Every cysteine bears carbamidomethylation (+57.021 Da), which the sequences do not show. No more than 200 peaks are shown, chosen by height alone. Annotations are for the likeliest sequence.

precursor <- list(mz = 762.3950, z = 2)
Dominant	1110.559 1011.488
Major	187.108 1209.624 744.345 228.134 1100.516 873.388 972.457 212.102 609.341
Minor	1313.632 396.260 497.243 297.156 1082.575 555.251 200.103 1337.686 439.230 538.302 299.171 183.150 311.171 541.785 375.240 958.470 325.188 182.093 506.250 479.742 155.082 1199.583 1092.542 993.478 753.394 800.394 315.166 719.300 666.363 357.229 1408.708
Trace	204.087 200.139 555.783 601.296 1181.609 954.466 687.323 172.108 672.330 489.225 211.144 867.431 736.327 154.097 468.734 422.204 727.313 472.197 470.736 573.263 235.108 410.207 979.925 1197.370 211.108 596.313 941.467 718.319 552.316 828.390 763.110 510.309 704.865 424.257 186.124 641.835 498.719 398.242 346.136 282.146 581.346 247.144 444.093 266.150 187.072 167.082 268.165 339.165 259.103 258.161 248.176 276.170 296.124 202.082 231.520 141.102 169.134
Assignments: 187.108 = y2 +AP | 315.166 = y3 +Q | 276.170 = b2 +KF | 375.240 = b3 +V | 538.302 = b4 +Y | 609.341 = b5 +A | 666.363 = b6 +G | 753.394 = b7 +S | 867.431 = b8 +N | 954.466 = b9 +S | 1011.488 = b10 +G | 506.250 = b10(2+) | 1110.559 = b11 +V | 555.783 = b11(2+) | 1209.624 = b12 +V | 1337.686 = b13 +Q | 1408.708 = b14 +A | 704.865 = b14(2+) | 297.156 = y3-H2O | 258.161 = b2-H2O | 357.229 = b3-H2O | 468.734 = b9-H2O(2+) | 993.478 = b10-H2O | 497.243 = b10-H2O(2+) | 1092.542 = b11-H2O | 596.313 = b12-H2O(2+) | 248.176 = a2 | 510.309 = a4 | 581.346 = a5 | 172.108 = int QA-CO | 200.103 = int QA | 200.139 = int VQ-CO | 202.082 = int SN | 228.134 = int VQ | 235.108 = int YA | 247.144 = int FV | 259.103 = int GSN | 299.171 = int VQA | 346.136 = int GSNS | 398.242 = int VVQA | 410.207 = int FVY
Leading candidate: KFVYAGSNSGVVQAP
How sure: confident
Modifications: none
Elemental formula: C69H106N18O21
Calculated monoisotopic mass: 1522.7780 Da
Error: -1.7 ppm
Intensity explained: 55%
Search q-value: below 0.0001
Source protein: Semaphorin-4D (Sema4d, O09126)
Protein positions: 485-499
Protein's organism: Mus musculus
Neutral mass: 1522.775 Da
Order not shown by the fragments: K1-F2

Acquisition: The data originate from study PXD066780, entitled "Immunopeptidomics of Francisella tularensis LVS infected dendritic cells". Sample preparation did not include digestion with a protease. Data acquired on Q Exactive.